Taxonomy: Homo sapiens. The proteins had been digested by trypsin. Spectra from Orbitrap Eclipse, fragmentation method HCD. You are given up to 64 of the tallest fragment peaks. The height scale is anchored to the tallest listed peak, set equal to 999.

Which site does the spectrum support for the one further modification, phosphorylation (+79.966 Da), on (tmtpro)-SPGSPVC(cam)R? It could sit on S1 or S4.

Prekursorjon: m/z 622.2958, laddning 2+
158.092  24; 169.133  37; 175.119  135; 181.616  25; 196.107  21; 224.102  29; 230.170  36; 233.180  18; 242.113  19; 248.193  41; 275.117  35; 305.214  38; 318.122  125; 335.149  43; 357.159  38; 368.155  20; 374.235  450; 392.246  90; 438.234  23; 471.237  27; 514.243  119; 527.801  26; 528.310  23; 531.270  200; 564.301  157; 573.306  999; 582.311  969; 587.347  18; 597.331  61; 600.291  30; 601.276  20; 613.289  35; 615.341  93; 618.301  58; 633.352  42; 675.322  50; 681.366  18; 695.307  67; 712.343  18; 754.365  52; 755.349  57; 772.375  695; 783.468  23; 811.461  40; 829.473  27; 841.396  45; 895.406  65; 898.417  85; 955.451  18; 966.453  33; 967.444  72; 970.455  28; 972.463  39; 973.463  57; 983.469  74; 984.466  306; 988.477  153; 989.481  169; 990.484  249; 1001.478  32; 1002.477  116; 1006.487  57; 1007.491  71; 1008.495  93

So it is S1: (tmtpro)-S(ph)PGSPVC(cam)R. The observation of y5 at 618.301, y6 at 675.322 and y7 at 772.375 is consistent with S1 and inconsistent with S4.

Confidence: 99%
Fragment assignments: 158.09 = y1-NH3; 175.12 = y1; 224.10 = internal PGS-H2O; 242.11 = internal PGS; 305.21 = tag ion; 318.12 = y2-NH3; 335.15 = y2; 357.16 = internal PVC(cam); 438.23 = internal PGSPV; 514.24 = y4-NH3; 528.31 = b3-H3PO4; 531.27 = y4; 573.31 = precursor-H3PO4(2+); 600.29 = y5-H2O; 601.28 = y5-NH3; 613.29 = precursor-H2O(2+); 615.34 = b4-H3PO4; 618.30 = y5; 675.32 = y6; 695.31 = b4-H2O; 754.37 = y7-H2O; 755.35 = y7-NH3; 772.38 = y7; 811.46 = b6-H3PO4